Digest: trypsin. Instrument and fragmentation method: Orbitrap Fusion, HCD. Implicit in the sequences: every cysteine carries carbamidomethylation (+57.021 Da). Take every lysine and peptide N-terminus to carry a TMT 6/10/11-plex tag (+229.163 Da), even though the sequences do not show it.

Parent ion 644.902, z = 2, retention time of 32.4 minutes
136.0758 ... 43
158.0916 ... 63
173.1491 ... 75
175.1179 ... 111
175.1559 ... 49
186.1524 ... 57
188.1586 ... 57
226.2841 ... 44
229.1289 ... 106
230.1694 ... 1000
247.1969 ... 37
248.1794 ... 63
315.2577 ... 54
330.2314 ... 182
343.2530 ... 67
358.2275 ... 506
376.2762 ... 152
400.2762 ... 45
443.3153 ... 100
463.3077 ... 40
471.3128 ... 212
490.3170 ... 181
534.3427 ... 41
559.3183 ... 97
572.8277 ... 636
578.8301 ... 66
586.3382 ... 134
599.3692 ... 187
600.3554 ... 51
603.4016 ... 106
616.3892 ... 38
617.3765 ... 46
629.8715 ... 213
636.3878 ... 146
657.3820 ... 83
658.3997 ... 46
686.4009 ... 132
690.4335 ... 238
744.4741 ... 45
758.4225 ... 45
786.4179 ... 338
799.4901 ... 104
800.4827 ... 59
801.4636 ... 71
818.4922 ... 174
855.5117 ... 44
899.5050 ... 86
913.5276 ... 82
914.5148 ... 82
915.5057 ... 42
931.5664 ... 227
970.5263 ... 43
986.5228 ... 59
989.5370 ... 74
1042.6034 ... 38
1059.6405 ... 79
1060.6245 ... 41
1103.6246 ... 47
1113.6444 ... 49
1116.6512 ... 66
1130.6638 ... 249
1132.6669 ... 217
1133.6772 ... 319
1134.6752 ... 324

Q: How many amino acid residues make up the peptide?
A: 7 amino acid residues.

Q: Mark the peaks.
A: y1 = 376.2762, y2 = 490.3170, y3 = 603.4016, y4 = 690.4335, y5 = 818.4922, y6 = 931.5664, b1 = 358.2275, b2 = 471.3128, b3 = 599.3692, b4 = 686.4009, b5 = 799.4901, b6 = 913.5276, y5-H2O = 800.4827, y5-NH3 = 801.4636, a1 = 330.2314, a2 = 443.3153, precursor-NH3 2+ = 636.3878, tag ion = 230.1694

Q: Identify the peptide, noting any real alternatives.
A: QIQSLNK
Probability: 99%